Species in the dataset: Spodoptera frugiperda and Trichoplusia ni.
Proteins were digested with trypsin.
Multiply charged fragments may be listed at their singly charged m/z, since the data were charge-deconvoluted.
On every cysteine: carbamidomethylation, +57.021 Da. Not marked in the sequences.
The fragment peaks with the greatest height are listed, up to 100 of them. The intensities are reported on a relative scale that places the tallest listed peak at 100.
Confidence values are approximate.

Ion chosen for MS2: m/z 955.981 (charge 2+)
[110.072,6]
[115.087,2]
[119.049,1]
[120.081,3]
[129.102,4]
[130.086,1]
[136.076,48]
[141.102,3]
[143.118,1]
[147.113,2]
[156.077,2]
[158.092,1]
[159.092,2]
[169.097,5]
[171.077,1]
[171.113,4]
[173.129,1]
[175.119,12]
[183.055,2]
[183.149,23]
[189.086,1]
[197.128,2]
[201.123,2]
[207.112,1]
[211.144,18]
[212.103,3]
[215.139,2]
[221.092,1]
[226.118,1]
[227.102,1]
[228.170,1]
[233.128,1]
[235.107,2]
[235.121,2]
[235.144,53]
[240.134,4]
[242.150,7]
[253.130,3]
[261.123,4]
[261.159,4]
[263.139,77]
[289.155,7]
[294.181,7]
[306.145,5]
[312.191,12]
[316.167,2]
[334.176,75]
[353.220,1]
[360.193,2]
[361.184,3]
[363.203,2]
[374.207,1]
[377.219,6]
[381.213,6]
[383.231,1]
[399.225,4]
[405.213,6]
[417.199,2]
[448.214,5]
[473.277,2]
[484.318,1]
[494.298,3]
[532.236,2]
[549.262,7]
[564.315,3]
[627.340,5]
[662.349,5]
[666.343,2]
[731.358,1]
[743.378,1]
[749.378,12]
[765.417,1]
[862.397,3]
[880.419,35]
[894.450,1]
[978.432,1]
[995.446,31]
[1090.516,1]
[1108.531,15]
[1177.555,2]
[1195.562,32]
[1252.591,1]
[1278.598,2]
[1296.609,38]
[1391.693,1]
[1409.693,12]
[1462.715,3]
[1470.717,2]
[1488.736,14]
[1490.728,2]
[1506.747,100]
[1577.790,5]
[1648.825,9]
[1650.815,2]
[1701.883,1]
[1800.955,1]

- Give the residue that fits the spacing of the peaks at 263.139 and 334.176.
  Gap 71.037: alanine (A), residue mass 71.037.

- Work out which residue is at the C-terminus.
  Residue: arginine (R).

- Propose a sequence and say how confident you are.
  YVAAPLTSIDMSLTSGER - 0.99

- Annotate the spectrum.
  136.076 -> imm. Y; 141.102 -> internal AP-CO; 143.118 -> internal VA-CO; 158.092 -> y1-NH3; 169.097 -> internal AP; 171.077 -> internal TS-H2O; 171.113 -> internal VA; 173.129 -> internal SI-CO; 175.119 -> y1; 183.149 -> internal PL-CO; 189.086 -> internal TS; 197.128 -> internal LT-H2O; 201.123 -> internal SI; 211.144 -> internal PL; 215.139 -> internal LT; 235.144 -> a2; 240.134 -> internal AAP; 242.150 -> internal VAA; 263.139 -> b2; 294.181 -> internal PLT-H2O; 312.191 -> internal PLT; 316.167 -> b3-H2O; 334.176 -> b3; 353.220 -> internal AAPL; 361.184 -> y3; 377.219 -> a4; 383.231 -> internal APLT; 399.225 -> internal PLTS; 405.213 -> b4; 417.199 -> internal TSID; 448.214 -> y4; 532.236 -> y5-NH3; 549.262 -> y5; 662.349 -> y6; 749.378 -> y7; 880.419 -> y8; 995.446 -> y9; 1090.516 -> y10-H2O; 1108.531 -> y10; 1177.555 -> y11-H2O; 1195.562 -> y11; 1278.598 -> y12-H2O; 1296.609 -> y12; 1391.693 -> y13-H2O; 1409.693 -> y13; 1488.736 -> y14-H2O; 1506.747 -> y14; 1577.790 -> y15; 1648.825 -> y16